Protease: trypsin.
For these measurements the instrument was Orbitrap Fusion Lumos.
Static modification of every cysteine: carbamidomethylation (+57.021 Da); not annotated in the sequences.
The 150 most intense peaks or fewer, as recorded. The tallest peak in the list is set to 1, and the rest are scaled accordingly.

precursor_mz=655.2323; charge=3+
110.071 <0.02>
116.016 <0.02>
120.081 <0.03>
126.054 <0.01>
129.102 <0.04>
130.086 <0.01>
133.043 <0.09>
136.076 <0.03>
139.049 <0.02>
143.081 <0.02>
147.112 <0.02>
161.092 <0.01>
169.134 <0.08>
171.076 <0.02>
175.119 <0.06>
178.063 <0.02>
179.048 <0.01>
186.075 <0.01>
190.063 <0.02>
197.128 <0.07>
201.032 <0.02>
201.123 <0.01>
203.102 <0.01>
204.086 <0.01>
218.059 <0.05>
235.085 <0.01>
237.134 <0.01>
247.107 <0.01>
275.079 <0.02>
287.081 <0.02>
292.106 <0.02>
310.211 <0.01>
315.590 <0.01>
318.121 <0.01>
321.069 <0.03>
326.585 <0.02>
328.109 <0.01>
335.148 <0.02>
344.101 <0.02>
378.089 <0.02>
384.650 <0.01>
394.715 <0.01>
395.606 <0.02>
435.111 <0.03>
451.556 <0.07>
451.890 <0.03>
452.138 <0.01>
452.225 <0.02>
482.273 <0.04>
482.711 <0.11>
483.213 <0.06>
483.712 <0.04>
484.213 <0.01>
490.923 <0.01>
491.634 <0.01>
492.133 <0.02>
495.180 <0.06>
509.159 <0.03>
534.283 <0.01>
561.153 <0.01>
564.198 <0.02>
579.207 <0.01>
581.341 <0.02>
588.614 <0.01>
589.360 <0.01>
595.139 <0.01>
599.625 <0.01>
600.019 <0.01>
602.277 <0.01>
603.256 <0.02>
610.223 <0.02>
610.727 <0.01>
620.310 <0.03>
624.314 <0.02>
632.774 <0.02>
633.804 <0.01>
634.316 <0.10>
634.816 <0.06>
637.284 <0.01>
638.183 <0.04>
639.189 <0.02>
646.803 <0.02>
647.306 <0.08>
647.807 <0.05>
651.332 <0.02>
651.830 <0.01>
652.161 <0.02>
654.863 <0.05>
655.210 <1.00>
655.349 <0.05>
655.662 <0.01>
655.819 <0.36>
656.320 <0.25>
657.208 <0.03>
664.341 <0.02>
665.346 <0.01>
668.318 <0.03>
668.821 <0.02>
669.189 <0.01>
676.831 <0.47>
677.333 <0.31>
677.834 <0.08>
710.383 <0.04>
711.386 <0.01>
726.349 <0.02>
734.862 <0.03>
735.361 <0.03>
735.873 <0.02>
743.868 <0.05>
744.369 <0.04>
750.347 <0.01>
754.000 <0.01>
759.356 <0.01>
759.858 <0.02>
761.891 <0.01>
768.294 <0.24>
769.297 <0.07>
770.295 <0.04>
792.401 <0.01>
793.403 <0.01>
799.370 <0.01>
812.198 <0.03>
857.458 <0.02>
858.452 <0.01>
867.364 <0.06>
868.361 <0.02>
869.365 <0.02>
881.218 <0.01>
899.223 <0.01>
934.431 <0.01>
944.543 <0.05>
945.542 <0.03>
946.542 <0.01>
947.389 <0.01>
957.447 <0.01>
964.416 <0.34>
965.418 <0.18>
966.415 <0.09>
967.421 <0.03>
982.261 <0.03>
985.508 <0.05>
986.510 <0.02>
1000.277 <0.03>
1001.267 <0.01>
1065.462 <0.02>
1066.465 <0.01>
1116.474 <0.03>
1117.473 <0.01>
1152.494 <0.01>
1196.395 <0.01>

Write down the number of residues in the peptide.
Peptide length = 16 residues.

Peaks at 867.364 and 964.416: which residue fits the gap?
With a residue mass of 97.053, proline (P) matches the gap of 97.052.

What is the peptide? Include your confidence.
1) GCCGGCCSTPVICCCR (confident)

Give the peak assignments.
133.043 [C(cam) immonium]; 175.119 [y1+]; 190.063 [a2+]; 218.059 [b2+]; 275.079 [internal CGG]; 310.211 [internal PVI]; 318.121 [y2-NH3+]; 328.109 [y4++]; 335.148 [y2+]; 378.089 [b3+]; 384.650 [y5++]; 435.111 [b4+]; 482.711 [y7++]; 483.213 [y7++ isotope]; 483.712 [y7++ 2nd isotope]; 484.213 [y7++ 3rd isotope]; 492.133 [b5+]; 495.180 [y3+]; 638.183 [y4-NH3+]; 639.189 [y4-NH3+ isotope]; 652.161 [b6+]; 768.294 [y5+]; 769.297 [y5+ isotope]; 770.295 [y5+ 2nd isotope]; 812.198 [b7+]; 867.364 [y6+]; 868.361 [y6+ isotope]; 869.365 [y6+ 2nd isotope]; 881.218 [b8-H2O+]; 899.223 [b8+]; 947.389 [y7-NH3+]; 964.416 [y7+]; 965.418 [y7+ isotope]; 966.415 [y7+ 2nd isotope]; 967.421 [y7+ 3rd isotope]; 982.261 [b9-H2O+]; 1000.277 [b9+]; 1065.462 [y8+]; 1066.465 [y8+ isotope]; 1152.494 [y9+]; 1196.395 [b11+]